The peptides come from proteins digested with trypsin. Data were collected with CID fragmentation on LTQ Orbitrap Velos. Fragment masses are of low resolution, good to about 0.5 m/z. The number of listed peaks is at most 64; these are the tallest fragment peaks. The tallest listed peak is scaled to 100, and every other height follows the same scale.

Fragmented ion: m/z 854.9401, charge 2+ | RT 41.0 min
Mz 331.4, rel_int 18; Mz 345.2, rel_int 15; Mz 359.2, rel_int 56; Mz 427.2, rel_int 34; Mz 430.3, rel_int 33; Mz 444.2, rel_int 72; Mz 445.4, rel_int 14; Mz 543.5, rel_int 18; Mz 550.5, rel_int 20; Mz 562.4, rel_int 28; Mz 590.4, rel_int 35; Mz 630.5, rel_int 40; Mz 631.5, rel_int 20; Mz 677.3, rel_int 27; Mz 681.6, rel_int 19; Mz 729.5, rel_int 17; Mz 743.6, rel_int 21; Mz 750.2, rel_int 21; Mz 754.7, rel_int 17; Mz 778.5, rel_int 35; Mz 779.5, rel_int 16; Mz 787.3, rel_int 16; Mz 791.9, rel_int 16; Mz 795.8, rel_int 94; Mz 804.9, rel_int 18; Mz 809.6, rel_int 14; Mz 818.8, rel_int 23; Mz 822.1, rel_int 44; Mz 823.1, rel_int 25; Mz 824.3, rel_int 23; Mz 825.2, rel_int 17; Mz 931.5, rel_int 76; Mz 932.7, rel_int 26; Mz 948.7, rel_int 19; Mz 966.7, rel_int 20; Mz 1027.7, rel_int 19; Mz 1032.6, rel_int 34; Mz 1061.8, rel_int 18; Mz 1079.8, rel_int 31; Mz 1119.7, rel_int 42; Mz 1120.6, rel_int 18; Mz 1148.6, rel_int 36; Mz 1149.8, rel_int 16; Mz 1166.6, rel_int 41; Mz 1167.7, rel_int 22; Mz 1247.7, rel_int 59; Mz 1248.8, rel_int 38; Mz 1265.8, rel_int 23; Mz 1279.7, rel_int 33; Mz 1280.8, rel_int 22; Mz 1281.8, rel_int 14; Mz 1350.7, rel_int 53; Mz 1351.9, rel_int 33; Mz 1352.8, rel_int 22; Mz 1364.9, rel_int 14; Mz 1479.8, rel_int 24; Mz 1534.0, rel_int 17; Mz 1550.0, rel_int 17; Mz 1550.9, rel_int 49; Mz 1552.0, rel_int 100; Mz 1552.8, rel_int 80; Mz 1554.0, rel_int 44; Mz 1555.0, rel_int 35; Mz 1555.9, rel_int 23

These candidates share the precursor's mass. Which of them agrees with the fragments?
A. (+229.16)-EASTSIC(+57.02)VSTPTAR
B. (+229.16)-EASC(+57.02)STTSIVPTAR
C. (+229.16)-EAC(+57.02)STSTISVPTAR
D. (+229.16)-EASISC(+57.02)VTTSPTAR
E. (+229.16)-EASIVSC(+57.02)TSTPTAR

(+229.16)-EAC(+57.02)STSTISVPTAR, choice C.

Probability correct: 99%
Peak annotations: 331.4: a1, 359.2: b1, 430.3: b2, 444.2: y4, 445.4: y4 13C, 543.5: y5, 562.4: a3, 590.4: b3, 630.5: y6, 631.5: y6 13C, 677.3: b4, 743.6: y7, 778.5: b5, 779.5: b5 13C, 931.5: y9, 1032.6: y10, 1119.7: y11, 1120.6: y11 13C, 1148.6: b9-H2O, 1166.6: b9, 1167.7: b9 13C, 1247.7: b10-H2O, 1248.8: b10-H2O 13C, 1265.8: b10, 1279.7: y12, 1280.8: y12 13C, 1350.7: y13, 1351.9: y13 13C